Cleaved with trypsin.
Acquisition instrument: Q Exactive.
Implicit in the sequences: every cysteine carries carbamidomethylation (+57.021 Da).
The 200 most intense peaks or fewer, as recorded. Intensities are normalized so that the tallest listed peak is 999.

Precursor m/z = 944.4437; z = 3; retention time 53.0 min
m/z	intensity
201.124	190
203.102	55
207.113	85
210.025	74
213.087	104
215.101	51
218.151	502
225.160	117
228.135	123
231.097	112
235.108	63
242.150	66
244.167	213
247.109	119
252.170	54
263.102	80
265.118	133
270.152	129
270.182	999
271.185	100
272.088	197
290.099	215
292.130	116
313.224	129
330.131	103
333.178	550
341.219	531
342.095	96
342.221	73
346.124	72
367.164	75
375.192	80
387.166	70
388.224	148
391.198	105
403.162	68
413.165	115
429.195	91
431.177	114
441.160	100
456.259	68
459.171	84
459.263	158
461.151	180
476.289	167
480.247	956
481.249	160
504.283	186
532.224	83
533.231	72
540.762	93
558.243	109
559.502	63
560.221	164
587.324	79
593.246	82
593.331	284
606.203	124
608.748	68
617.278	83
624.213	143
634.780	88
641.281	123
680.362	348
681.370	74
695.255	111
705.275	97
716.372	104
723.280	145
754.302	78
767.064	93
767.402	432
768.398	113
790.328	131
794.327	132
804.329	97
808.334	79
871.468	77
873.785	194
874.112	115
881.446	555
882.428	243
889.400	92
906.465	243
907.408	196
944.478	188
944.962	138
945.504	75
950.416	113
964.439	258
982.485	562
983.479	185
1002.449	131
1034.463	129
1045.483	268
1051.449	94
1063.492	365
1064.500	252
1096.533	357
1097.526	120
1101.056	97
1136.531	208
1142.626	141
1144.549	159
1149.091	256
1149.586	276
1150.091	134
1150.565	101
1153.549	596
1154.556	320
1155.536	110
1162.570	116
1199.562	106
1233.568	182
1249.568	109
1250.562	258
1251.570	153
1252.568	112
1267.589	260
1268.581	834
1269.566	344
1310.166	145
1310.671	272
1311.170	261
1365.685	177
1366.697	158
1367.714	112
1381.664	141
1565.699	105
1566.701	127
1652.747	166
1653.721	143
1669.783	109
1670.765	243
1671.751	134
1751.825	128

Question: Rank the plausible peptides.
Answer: GVLAYTEDDVVSSDLNGNTNSSIFDAK [99%]

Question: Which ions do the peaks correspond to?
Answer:
201.12,y(2)-NH3
203.10,TE-CO internal
207.11,AY-CO internal
213.09,TE-H2O internal
215.10,DV internal
218.15,y(2)
228.14,LN internal
231.10,TE internal
235.11,AY internal
247.11,YT-H2O internal
252.17,b(3)-H2O
263.10,FD internal
265.12,YT internal
270.18,b(3)
271.19,b(3) isotope
272.09,SSD-H2O internal
290.10,SSD internal
313.22,a(4)
330.13,DDV internal
333.18,y(3)
341.22,b(4)
342.22,b(4) isotope
346.12,TED internal
375.19,y(7)-H2O++
387.17,NGNT internal
459.17,EDDV internal
461.15,TEDD internal
476.29,a(5)
480.25,y(4)
481.25,y(4) isotope
504.28,b(5)
587.32,b(6)-H2O
593.33,y(5)
680.36,y(6)
681.37,y(6) isotope
716.37,b(7)-H2O
767.40,y(7)
881.45,y(8)
964.44,b(9)
982.49,y(9)
1045.48,b(10)-H2O
1063.49,b(10)
1064.50,b(10) isotope
1096.53,y(10)
1136.53,y(11)-NH3
1144.55,b(11)-H2O
1153.55,y(11)
1154.56,y(11) isotope
1155.54,y(22)-H2O++
1162.57,b(11)
1249.57,y(12)-H2O
1250.56,y(12)-NH3
1251.57,y(12)-NH3 isotope
1252.57,y(12)-NH3 2nd isotope
1267.59,y(12)
1565.70,y(15)-NH3
1566.70,y(15)-NH3 isotope
1652.75,y(16)-NH3
1669.78,y(16)
1751.83,y(17)-NH3

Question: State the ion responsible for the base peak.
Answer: Ion: b(3). m/z: 270.182. Corresponds to the first 3 residues (GVL), charge 1+.

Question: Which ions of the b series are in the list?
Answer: b3, b4, b5, b9, b10 and b11.